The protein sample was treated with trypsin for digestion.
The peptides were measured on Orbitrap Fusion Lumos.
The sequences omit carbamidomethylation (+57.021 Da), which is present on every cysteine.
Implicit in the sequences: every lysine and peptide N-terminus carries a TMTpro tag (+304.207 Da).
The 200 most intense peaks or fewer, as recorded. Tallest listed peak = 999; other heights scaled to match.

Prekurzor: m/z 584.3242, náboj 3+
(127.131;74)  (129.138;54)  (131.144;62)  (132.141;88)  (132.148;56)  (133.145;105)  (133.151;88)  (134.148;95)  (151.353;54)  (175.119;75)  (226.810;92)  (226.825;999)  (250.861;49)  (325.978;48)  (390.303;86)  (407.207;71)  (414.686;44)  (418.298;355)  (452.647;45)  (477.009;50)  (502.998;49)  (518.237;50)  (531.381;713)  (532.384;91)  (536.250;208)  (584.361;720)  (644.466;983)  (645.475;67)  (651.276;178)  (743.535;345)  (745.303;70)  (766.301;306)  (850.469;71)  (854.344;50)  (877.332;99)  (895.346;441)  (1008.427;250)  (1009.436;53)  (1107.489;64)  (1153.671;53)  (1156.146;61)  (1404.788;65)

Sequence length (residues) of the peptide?
12 residues.

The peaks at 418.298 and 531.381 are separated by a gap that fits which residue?
With a residue mass of 113.084, leucine or isoleucine (L/I) matches the gap of 113.083.

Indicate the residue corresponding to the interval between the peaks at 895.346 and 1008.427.
Measured gap 113.081 versus residue mass 113.084: a match to leucine or isoleucine (L/I).

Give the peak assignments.
y_1 = 175.12, y_3 = 407.21, y_4 = 536.25, y_5 = 651.28, y_6 = 766.30, y_7 = 895.35, y_8 = 1008.43, y_9 = 1107.49, b_1 = 418.30, b_2 = 531.38, b_3 = 644.47, b_4 = 743.54, y_4-H2O = 518.24, y_7-H2O = 877.33, a_1 = 390.30, reporter ion = 127.13, reporter ion = 129.14, reporter ion = 131.14, reporter ion = 132.14, reporter ion = 132.15, reporter ion = 133.15, reporter ion = 133.15, reporter ion = 134.15, b_2 M+1 = 532.38, b_3 M+1 = 645.48, y_8 M+1 = 1009.44

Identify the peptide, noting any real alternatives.
IILVIEDDETMR
Probability correct: 99%